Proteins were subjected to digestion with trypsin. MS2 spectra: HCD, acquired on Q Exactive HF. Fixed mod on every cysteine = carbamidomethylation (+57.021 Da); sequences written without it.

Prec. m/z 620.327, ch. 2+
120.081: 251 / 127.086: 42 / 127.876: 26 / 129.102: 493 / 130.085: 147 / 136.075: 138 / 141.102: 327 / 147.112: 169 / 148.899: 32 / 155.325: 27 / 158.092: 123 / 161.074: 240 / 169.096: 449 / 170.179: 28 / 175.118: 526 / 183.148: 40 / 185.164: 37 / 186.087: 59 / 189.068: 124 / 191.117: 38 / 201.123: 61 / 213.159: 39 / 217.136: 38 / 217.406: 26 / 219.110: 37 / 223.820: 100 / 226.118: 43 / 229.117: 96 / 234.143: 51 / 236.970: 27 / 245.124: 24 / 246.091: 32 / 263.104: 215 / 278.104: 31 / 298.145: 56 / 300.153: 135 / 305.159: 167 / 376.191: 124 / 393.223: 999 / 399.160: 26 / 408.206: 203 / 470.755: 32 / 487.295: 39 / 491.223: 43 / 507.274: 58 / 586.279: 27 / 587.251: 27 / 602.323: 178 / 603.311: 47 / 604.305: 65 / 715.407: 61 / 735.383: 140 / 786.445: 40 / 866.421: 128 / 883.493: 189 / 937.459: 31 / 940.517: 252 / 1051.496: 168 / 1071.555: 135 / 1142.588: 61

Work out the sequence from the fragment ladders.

Precursor record: m/z 620.327 | charge 2+ | neutral mass 1238.639 Da.

In the y series, reading runs from the C-terminus and begins at water plus a proton (19.018):
y1 175.118: +156.100 = R
y 602.323: +427.205 = a gap, not read here
y 715.407: +113.084 = L/I
y 786.445: +71.038 = A
y 883.493: +97.048 = P
y 940.517: +57.024 = G
y 1071.555: +131.038 = M
y 1142.588: +71.033 = A
Whole peptide (MH+) minus the last y ion: 97.06 = P

Putting the steps together: PAMGPAL<gap 427.205>R. This is not a full sequence. Mass does not tell L from I, so L stands for either.

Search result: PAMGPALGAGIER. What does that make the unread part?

427.205 Da is GAGIE, whose residues add up to 427.207.
Total: 1238.644 Da calculated, 1238.639 Da from the precursor.

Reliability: high
Marked peaks: [(175.12, "y1"), (169.10, "b2"), (141.10, "a2"), (940.52, "y10"), (883.49, "y9"), (602.32, "y6"), (300.15, "GIE internal"), (1071.56, "y11"), (158.09, "y1-17"), (715.41, "y7"), (1142.59, "y12"), (186.09, "GAG internal"), (226.12, "GPA internal"), (786.45, "y8")]